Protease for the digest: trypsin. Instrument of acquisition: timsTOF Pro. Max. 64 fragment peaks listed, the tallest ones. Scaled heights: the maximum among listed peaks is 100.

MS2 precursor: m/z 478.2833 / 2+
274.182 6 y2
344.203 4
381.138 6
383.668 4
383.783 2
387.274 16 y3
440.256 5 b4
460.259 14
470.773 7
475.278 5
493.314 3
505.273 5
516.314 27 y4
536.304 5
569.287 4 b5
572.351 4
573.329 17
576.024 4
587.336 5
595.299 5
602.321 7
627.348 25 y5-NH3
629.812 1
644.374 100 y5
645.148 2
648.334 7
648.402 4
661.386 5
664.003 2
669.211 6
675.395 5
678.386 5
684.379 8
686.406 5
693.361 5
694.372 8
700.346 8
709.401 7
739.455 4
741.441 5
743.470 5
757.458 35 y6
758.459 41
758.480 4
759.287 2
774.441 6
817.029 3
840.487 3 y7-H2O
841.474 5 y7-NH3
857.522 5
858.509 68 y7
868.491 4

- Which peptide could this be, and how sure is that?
  PTIQQ[Deamidated]LVR, 99%

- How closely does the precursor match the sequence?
  That is an error of +2.3 ppm, since the calculated m/z is 478.2822.

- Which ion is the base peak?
  Peak m/z 644.374 -> y5: the last 5 residues (QQLVR), charge 1+.